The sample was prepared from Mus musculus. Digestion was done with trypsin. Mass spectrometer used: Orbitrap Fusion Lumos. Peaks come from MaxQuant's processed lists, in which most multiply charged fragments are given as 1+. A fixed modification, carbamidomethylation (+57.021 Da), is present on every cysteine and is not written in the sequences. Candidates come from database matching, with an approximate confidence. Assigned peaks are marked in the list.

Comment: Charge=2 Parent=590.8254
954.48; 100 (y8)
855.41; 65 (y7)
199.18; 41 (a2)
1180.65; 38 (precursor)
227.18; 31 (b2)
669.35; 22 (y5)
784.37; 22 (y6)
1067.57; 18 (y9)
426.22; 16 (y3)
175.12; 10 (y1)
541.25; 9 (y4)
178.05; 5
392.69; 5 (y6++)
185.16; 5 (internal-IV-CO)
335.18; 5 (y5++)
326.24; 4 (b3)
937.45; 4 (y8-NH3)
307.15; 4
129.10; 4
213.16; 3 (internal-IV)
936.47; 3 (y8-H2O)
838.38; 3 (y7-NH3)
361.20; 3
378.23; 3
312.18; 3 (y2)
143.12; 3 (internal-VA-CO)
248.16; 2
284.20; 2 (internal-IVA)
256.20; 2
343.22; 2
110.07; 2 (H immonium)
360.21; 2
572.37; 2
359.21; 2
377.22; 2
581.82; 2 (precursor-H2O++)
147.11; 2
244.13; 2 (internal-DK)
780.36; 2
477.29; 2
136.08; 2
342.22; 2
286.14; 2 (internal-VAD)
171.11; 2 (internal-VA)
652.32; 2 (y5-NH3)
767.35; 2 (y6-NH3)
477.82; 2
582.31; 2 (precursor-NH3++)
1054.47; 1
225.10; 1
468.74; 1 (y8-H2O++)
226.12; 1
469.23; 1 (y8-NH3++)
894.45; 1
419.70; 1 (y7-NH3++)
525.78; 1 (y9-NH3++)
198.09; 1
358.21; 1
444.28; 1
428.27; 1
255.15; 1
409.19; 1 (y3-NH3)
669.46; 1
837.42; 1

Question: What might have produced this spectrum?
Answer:
  IIVADKDNHR: very strong, 99%

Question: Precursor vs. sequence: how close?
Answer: Using the theoretical m/z of 590.8253, one obtains an error of +0.2 ppm.